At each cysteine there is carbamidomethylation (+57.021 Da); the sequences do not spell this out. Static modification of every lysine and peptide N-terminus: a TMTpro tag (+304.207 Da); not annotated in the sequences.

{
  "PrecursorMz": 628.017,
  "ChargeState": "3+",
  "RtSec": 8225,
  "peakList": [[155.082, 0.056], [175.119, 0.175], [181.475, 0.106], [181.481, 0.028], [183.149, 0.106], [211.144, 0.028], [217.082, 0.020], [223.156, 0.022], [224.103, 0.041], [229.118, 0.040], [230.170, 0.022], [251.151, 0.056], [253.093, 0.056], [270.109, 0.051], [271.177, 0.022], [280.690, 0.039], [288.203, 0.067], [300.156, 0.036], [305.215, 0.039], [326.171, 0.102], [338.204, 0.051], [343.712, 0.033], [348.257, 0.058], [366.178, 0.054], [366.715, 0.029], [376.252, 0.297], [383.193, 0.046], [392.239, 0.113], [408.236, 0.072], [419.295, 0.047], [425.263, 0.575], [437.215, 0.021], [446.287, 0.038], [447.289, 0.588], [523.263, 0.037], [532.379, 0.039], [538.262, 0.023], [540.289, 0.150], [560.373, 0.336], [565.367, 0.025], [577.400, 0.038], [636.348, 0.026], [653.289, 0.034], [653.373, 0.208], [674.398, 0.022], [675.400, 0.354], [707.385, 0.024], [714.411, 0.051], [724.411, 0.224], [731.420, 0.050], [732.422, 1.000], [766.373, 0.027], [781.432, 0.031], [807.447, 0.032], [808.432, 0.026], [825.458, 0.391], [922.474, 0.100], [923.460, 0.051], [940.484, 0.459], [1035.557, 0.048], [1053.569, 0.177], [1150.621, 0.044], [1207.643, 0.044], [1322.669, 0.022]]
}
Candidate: AALDGPLDTALDHLR (99%)
Mods: only the fixed ones
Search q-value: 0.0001
Source protein: Kinesin-like protein KIF1A (Kif1a, P33173)
Species: Mus musculus
Neutral mass: 1881.029 Da
Order not shown by the fragments: none
Peak identities: 732.422 (b5); 447.289 (b2); 425.263 (y3); 940.484 (y8); 825.458 (y7); 675.400 (b4); 560.373 (b3); 376.252 (b1); 724.411 (y6); 653.373 (y5); 1053.569 (y9); 175.119 (y1); 540.289 (y4); 183.149 (PL-CO internal); 326.171 (PLD internal); 922.474 (y8-H2O); 408.236 (y3-NH3); 288.203 (y2); 348.257 (a1); 155.082 (GP internal); 251.151 (HL internal); 253.093 (DH internal); 366.178 (LDH internal); 923.460 (y8-NH3); 270.109 (DGP internal); 714.411 (b5-H2O); 1035.557 (y9-H2O); 419.295 (a2); 383.193 (LDGP internal); 1207.643 (y11); 1150.621 (y10); 229.118 (LD internal); 532.379 (a3); 305.215 (tag ion); 523.263 (y4-NH3); 300.156 (ALD internal); 807.447 (y7-H2O); 211.144 (PL internal); 808.432 (y7-NH3); 636.348 (y5-NH3); 707.385 (y6-NH3); 1322.669 (y12); 223.156 (HL-CO internal); 271.177 (y2-NH3); 437.215 (ALDH internal); 217.082 (DT internal)

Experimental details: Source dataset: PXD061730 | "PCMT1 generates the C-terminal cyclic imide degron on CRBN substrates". Organisms in this study: Homo sapiens and Mus musculus. Sample details: run type: fraction series; material: hippocampus; tmt channels: wild type and Crbn knockout mice (4 each); fraction: 7. Proteins were cut into peptides with trypsin. Note that the data were acquired on Orbitrap Eclipse with HCD fragmentation.